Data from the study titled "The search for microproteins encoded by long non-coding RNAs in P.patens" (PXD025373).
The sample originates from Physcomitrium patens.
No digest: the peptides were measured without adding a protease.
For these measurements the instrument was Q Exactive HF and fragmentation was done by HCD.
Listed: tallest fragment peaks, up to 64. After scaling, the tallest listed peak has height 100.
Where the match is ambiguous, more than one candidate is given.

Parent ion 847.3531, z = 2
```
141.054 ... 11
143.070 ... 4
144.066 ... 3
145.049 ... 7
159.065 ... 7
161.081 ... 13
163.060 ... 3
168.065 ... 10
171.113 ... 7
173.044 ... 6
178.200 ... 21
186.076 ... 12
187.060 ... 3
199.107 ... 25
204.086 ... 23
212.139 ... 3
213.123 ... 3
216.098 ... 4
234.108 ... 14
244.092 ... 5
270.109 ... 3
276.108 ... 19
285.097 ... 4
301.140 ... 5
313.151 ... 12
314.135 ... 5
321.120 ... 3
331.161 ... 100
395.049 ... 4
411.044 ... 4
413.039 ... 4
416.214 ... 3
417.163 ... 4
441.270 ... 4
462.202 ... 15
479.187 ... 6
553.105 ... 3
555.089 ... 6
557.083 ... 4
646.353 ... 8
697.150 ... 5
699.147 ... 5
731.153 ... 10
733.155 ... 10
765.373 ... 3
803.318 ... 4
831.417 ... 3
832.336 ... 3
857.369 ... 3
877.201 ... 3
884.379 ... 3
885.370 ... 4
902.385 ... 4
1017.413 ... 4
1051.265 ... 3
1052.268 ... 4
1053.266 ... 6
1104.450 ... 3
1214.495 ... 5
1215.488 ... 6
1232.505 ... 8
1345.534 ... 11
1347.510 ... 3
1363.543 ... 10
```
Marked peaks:
- PT-CO internal, 171.113
- PT internal, 199.107
- y2-H2O, 216.098
- y2, 234.108
- b3-H2O, 270.109
- y3-H2O, 313.151
- y3-NH3, 314.135
- y3, 331.161
- b4, 417.163
- y4, 462.202
- b9, 803.318
- b10-H2O, 884.379
- b10, 902.385
- b11, 1017.413
- b12, 1104.450
- b13-H2O, 1214.495
- b13-NH3, 1215.488
- b13, 1232.505
- b14-H2O, 1345.534
- b14, 1363.543
Assignment: ASEETGGNGVDSQMPTN
Confidence: 99%
Calculated monoisotopic mass: 1692.6897 Da; Share of listed intensity explained: 47%; Backbone bonds with an ion: 8 of 16; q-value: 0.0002; Protein: LHC-related protein (LOC112291867, A9SHE3); Protein positions: 64-80; Species: Physcomitrium patens; Measured neutral mass: 1692.692 Da; Order taken from the database: A1-E4, T5-G9, T16-N17